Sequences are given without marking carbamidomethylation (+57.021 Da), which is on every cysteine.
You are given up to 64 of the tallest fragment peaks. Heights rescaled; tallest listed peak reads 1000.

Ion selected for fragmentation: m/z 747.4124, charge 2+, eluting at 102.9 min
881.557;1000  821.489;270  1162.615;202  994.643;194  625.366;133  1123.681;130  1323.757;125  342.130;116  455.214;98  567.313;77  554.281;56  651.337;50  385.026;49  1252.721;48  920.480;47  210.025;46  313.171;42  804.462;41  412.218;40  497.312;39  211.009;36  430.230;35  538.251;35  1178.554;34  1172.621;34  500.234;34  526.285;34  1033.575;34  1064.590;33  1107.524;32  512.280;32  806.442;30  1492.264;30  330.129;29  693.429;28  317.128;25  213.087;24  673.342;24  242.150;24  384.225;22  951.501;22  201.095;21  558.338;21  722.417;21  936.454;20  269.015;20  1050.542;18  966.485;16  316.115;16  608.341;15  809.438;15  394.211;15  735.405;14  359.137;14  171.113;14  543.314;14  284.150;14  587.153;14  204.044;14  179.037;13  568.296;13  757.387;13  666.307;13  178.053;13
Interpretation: LALQAQPVPDELVT, leaning, 80%; else something else, doubtful, 20%
Measured neutral mass: 1492.810 Da
Fragment annotation:
* 342.130 = int. PDE
* 384.225 = int. ALQA
* 455.214 = int. PDEL
* 497.312 = b5
* 538.251 = int. PVPDE
* 554.281 = int. PDELV
* 608.341 = b6-NH3
* 625.366 = b6
* 651.337 = int. PVPDEL
* 673.342 = y6
* 722.417 = b7
* 804.462 = b8-NH3
* 821.489 = b8
* 1033.575 = b10
* 1050.542 = y10-H2O
* 1162.615 = b11

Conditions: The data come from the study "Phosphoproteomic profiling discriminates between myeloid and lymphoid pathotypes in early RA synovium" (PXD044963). Organism of origin: Homo sapiens. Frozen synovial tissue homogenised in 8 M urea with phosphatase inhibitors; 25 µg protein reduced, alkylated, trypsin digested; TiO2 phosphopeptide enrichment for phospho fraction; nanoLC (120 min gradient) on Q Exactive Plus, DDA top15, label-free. The sample: material: synovial tissue biopsy; clinical group: rheumatoid arthritis, lymphoid pathotype; treatment: none (treatment-naive); extract: total proteome. Peptides were produced with trypsin as the protease.